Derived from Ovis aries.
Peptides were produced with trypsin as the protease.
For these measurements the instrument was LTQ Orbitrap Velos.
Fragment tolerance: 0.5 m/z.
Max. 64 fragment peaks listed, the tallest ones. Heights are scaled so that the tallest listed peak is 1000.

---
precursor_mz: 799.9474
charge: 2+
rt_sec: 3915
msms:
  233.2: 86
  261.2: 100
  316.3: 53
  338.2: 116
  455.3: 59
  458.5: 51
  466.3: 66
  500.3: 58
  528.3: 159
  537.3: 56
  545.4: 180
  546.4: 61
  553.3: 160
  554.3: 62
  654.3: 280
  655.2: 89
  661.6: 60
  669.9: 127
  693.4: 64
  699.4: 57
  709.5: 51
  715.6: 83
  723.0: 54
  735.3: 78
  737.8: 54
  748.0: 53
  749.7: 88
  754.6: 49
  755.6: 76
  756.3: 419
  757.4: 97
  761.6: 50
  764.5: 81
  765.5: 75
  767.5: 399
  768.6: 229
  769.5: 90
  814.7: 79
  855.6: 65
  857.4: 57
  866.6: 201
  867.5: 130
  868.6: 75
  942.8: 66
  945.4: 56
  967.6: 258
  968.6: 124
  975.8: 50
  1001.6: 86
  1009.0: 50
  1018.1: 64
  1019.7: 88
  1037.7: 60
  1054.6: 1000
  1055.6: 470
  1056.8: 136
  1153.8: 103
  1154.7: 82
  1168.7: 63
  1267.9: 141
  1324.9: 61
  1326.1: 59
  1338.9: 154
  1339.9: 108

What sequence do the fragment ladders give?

The 2+ precursor at m/z 799.9474 corresponds to a neutral mass of 1597.880 Da.

The y series goes from the C-terminus, and its starting value is water plus a proton (19.018):
y2 338.2: +319.2 = possibly R + Y
y3 466.3: +128.1 = K/Q
y4 553.3: +87.0 = S
y5 654.3: +101.0 = T
y6 767.5: +113.2 = L/I
y7 866.6: +99.1 = V
y8 967.6: +101.0 = T
y9 1054.6: +87.0 = S
y10 1153.8: +99.2 = V
y11 1267.9: +114.1 = N
y12 1338.9: +71.0 = A
Subtract the last y ion from the whole peptide (MH+): 260.0 = possibly E + M, or F + L/I, or L/I + M(+15.99), or P + Y

b series | from N-terminus | start H+ (1.007):
b2 261.2: +260.2 = possibly E + M, or F + L/I, or L/I + M(+15.99), or P + Y
b(n) 545.4: +284.2 = possibly F + H, or H + M(+15.99), or K/Q + R

What the steps support is [260.2 Da]ANVSTVLTS(K/Q)[319.2 Da]; they leave the rest open. Read L as L or I.

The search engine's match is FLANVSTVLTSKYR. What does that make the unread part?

FL accounts for the 260.2 gap (calc. 260.152).
YR accounts for the 319.2 gap (calc. 319.164).
The peptide's calculated mass is 1597.883 Da.

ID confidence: 99%
Explained peaks: 338.2 is y2, 466.3 is y3, 553.3 is y4, 654.3 is y5, 767.5 is y6, 866.6 is y7, 967.6 is y8, 1054.6 is y9, 1153.8 is y10, 1267.9 is y11, 1338.9 is y12, 669.9 is y12++, 261.2 is b2, 545.4 is b5, 528.3 is b5-NH3, 233.2 is a2, 546.4 is b5 iso1, 554.3 is y4 iso1, 655.2 is y5 iso1, 768.6 is y6 iso1, 867.5 is y7 iso1, 968.6 is y8 iso1, 1055.6 is y9 iso1, 1154.7 is y10 iso1, 1339.9 is y12 iso1